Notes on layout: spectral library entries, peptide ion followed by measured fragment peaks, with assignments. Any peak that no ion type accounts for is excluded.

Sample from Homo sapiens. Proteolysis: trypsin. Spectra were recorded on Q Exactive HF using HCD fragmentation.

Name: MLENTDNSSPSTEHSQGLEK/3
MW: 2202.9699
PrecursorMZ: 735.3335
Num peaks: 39
129.102 378 y1-H2O
130.087 56 y1-NH3
147.113 115 y1
215.140 56 int(LE-CO)
216.097 68 int(NT)
217.137 999 a2
226.081 43 int(EN-H2O)
243.133 74 int(LE)
244.092 52 int(EN)
245.132 374 b2
258.145 88 y2-H2O
276.154 106 y2
374.173 102 b3
446.263 67 y4
558.269 37 y10^2
574.317 38 y5
589.271 40 b5
606.797 250 y11^2
650.314 126 y12^2
661.353 116 y6
693.828 102 y13^2
750.852 114 y14^2
798.414 114 y7
808.363 133 y15^2
849.877 40 y16-H2O^2
858.890 102 y16^2
906.900 42 y17-H2O^2
907.405 97 y17-NH3^2
915.912 98 y17^2
927.453 54 y8
971.430 76 y18-H2O^2
971.923 121 y18-NH3^2
980.436 104 y18^2
1028.490 57 y9
1115.534 51 y10
1194.568 47 y11-H2O
1212.586 387 y11
1299.620 84 y12
1386.657 43 y13
Chance of being right: 99%

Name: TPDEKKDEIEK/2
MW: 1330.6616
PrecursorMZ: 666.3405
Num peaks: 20
129.102 850 y1-H2O
130.086 381 y1-NH3
147.113 897 y1
171.113 234 a2
199.108 211 b2
258.145 462 y2-H2O
276.155 394 y2
389.241 144 y3
443.177 208 b4
500.765 189 y8-H2O^2
518.282 200 y4
567.287 320 y9^2
571.277 164 b5
615.812 836 y10^2
657.341 999 parent-H2O^2
657.830 595 parent-NH3^2
761.401 341 y6
889.496 294 y7
1056.508 199 b9
1133.561 310 y9
Chance of being right: 99%

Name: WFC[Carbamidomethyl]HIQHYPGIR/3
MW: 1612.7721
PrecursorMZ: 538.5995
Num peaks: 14
120.081 256 imm(F)
136.076 853 imm(Y)
159.092 444 imm(W)
175.119 349 y1
306.159 112 a2
425.251 189 y4-NH3
442.277 999 y4
496.715 112 b7-NH3^2
560.807 120 y9^2
605.341 229 y5
640.820 158 y10^2
714.361 123 y11^2
855.361 215 b6-NH3
870.460 128 y7
Chance of being right: 99%

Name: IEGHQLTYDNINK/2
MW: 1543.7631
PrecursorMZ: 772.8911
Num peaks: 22
129.102 694 y1-H2O
130.086 173 y1-NH3
136.076 150 imm(Y)
147.113 374 y1
215.139 161 a2
261.155 419 y2
300.155 999 b3
374.239 141 y3
409.219 206 a4
437.214 237 b4
488.281 184 y4
565.272 249 b5
623.320 256 y10^2
651.825 213 y11^2
678.354 251 b6
716.341 163 y12^2
763.876 162 parent-H2O^2
764.383 291 parent-H2O^2 isotope
867.424 275 y7
980.504 256 y8
1108.559 210 y9
1171.529 156 b10
Chance of being right: 99%